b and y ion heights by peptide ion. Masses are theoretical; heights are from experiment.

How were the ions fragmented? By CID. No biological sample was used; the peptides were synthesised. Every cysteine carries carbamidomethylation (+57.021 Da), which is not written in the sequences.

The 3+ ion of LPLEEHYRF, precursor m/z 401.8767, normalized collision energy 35
- [161.597,1] y2²⁺
- [166.086,1] y1
- [211.144,2] b2
- [243.129,1] y3²⁺
- [311.658,1] y4²⁺
- [322.187,1] y2
- [324.228,9] b3
- [360.190,1] b6²⁺
- [376.180,3] y5²⁺
- [440.701,1] y6²⁺
- [441.721,1] b7²⁺
- [453.271,1] b4
- [485.251,2] y3
- [497.243,32] y7²⁺
- [519.772,1] b8²⁺
- [545.769,100] y8²⁺
- [582.313,1] b5
- [622.310,1] y4
- [719.372,1] b6
- [751.352,1] y5
- [880.395,1] y6
- [882.436,1] b7
- [993.479,1] y7

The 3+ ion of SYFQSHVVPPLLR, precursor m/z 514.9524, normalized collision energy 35
- [175.119,1] y1
- [201.147,1] y3²⁺
- [249.674,1] y4²⁺
- [251.103,9] b2
- [288.203,1] y2
- [298.200,33] y5²⁺
- [347.734,1] y6²⁺
- [375.664,1] b6²⁺
- [397.268,1] y7²⁺
- [398.171,1] b3
- [401.287,2] y3
- [425.198,7] b7²⁺
- [465.798,8] y8²⁺
- [474.732,48] b8²⁺
- [498.340,9] y4
- [509.314,1] y9²⁺
- [523.259,1] b9²⁺
- [526.230,1] b4
- [573.343,6] y10²⁺
- [595.393,56] y5
- [613.262,1] b5
- [628.327,1] b11²⁺
- [646.877,100] y11²⁺
- [694.461,2] y6
- [728.409,1] y12²⁺
- [750.321,1] b6
- [793.529,1] y7
- [849.389,10] b7
- [930.588,1] y8
- [948.457,13] b8
- [1017.620,1] y9

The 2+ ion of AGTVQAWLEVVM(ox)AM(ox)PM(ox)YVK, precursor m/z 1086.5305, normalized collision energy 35
- [329.182,1] b4
- [409.245,6] y3
- [457.241,4] b5
- [528.278,5] b6
- [556.280,3] y4
- [559.258,1] y9²⁺
- [653.333,100] y5
- [673.314,1] y11²⁺
- [714.357,10] b7
- [800.368,44] y6
- [822.895,1] y13²⁺
- [827.441,12] b8
- [858.414,2] y14²⁺
- [871.405,36] y7
- [922.443,7] y15²⁺
- [956.484,21] b9
- [1018.441,73] y8
- [1022.501,13] y17²⁺
- [1051.012,4] y18²⁺
- [1055.552,59] b10
- [1117.509,55] y9
- [1154.620,26] b11
- [1216.577,31] y10
- [1301.656,15] b12
- [1345.620,44] y11
- [1372.693,21] b13
- [1458.704,32] y12
- [1519.728,54] b14
- [1616.781,1] b15
- [1644.783,15] y13
- [1715.821,7] y14
- [1763.817,3] b16
- [1843.879,1] y15
- [1926.880,2] b17
- [1942.948,1] y16

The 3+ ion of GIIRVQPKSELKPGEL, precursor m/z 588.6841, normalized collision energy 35
- [171.113,1] b2
- [220.653,1] b4²⁺
- [261.145,1] y2
- [270.187,1] b5²⁺
- [272.160,1] y5²⁺
- [284.197,7] b3
- [318.166,1] y3
- [334.216,4] b6²⁺
- [382.742,4] b7²⁺
- [393.224,1] y7²⁺
- [415.219,26] y4
- [436.740,1] y8²⁺
- [440.298,8] b4
- [446.790,2] b8²⁺
- [490.306,15] b9²⁺
- [500.787,1] y9²⁺
- [539.366,18] b5
- [543.314,10] y5
- [549.314,20] y10²⁺
- [554.827,6] b10²⁺
- [611.369,5] b11²⁺
- [613.343,1] y11²⁺
- [656.398,16] y6
- [662.877,2] y12²⁺
- [667.425,100] b6
- [675.417,20] b12²⁺
- [740.928,2] y13²⁺
- [752.454,5] b14²⁺
- [764.478,2] b7
- [785.440,13] y7
- [797.470,14] y14²⁺
- [816.975,13] b15²⁺
- [872.472,51] y8
- [892.573,10] b8
- [979.605,1] b9
- [1000.567,2] y9
- [1097.620,4] y10
- [1108.647,1] b10
- [1221.731,1] b11
- [1324.747,1] y12
- [1349.826,1] b12

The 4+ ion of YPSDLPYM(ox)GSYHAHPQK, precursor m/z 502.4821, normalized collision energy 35
- [147.113,1] y1
- [170.433,1] y4³⁺
- [194.112,1] y5³⁺
- [255.145,1] y4²⁺
- [261.123,3] b2
- [275.171,1] y2
- [290.664,1] y5²⁺
- [294.152,1] y7³⁺
- [323.163,1] y8³⁺
- [342.170,3] y9³⁺
- [348.155,1] b3
- [359.193,2] y6²⁺
- [372.224,5] y3
- [391.182,19] y10³⁺
- [440.725,4] y7²⁺
- [445.536,5] y11³⁺
- [463.182,5] b4
- [477.887,62] y12³⁺
- [484.241,59] y8²⁺
- [509.283,1] y4
- [512.752,61] y9²⁺
- [515.582,3] y13³⁺
- [545.901,2] b14³⁺
- [576.266,27] b5
- [578.252,3] b15³⁺
- [580.320,3] y5
- [586.269,100] y10²⁺
- [615.286,13] y16³⁺
- [667.801,24] y11²⁺
- [673.319,28] b6
- [714.300,1] b12²⁺
- [716.327,14] y12²⁺
- [717.379,3] y6
- [772.869,1] y13²⁺
- [818.348,2] b14²⁺
- [830.383,1] y14²⁺
- [836.383,20] b7
- [866.875,1] b15²⁺
- [873.899,1] y15²⁺
- [880.442,1] y7
- [922.425,1] y16²⁺
- [967.474,1] y8
- [983.418,1] b8
- [1040.439,1] b9

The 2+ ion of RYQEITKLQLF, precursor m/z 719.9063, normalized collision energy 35
- [279.170,5] y2
- [320.172,3] b2
- [324.708,1] y5²⁺
- [375.231,1] y6²⁺
- [396.206,1] b6²⁺
- [407.229,5] y3
- [448.230,11] b3
- [460.253,2] b7²⁺
- [496.295,1] y8²⁺
- [516.795,13] b8²⁺
- [520.313,5] y4
- [560.324,4] y9²⁺
- [577.273,34] b4
- [580.825,38] b9²⁺
- [637.367,100] b10²⁺
- [641.856,1] y10²⁺
- [648.408,9] y5
- [690.357,95] b5
- [749.456,13] y6
- [791.405,70] b6
- [862.540,6] y7
- [919.500,41] b7
- [991.582,1] y8
- [1032.584,42] b8
- [1119.641,1] y9
- [1160.642,6] b9
- [1273.726,1] b10
- [1282.704,1] y10